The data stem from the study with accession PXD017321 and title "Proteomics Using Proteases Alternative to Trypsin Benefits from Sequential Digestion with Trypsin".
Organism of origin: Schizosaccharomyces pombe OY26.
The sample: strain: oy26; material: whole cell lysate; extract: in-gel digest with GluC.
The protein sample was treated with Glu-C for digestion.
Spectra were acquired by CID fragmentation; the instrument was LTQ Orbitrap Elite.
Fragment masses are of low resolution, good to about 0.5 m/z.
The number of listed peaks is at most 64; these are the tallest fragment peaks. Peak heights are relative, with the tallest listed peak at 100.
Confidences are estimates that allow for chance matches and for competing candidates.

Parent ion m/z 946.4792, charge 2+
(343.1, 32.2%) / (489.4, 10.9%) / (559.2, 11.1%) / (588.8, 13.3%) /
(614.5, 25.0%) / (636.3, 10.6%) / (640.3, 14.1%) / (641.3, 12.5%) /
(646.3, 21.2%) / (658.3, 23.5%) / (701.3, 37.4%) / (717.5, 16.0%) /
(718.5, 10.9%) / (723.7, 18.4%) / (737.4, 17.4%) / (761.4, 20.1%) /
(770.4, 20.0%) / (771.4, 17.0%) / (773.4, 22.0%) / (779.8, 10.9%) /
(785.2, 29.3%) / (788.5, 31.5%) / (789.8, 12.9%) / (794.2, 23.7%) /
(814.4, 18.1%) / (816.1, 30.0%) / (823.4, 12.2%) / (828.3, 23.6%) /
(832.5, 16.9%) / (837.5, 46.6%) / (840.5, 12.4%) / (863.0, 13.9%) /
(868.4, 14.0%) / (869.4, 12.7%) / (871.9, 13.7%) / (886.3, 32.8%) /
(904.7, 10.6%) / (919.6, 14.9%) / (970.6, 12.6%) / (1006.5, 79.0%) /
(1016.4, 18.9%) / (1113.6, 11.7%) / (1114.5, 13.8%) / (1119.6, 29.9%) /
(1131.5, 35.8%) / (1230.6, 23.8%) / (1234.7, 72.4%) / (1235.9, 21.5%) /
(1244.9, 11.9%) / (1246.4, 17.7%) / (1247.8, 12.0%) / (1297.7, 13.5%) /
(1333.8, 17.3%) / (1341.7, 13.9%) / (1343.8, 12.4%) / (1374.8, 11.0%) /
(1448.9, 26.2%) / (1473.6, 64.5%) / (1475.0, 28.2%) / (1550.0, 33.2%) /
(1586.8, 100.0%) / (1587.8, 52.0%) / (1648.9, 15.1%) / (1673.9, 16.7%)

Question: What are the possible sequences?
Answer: NEVTDVDISSADKVLSSL (confident, 99%)

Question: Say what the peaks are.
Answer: {"b(15)": 1586.8, "y(10)": 1006.5, "y(12)": 1234.7, "b(14)": 1473.6, "b(15) iso1": 1587.8, "b(16)++": 837.5, "b(11)": 1131.5, "y(15)": 1550.0, "b(8)": 886.3, "b(3)": 343.1, "y(16)-H2O++": 816.1, "y(11)": 1119.6, "y(14)": 1448.9, "b(6)": 658.3, "b(7)": 773.4, "y(12) iso1": 1235.9, "y(6)": 646.3, "y(7)": 761.4, "y(8)-H2O": 814.4, "b(12)": 1246.4, "b(14)++": 737.4, "y(13)": 1333.8, "y(8)": 832.5, "b(16)": 1673.9, "y(16)": 1648.9, "y(9)": 919.6, "b(6)-H2O": 640.3, "b(8)-H2O": 868.4, "b(11)-NH3": 1114.5, "b(11)-H2O": 1113.6, "b(5)": 559.2, "b(13)": 1374.8}

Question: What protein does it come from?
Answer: Peroxisomal membrane associated protein 20 (pmp20, O14313), residues 139 to 156.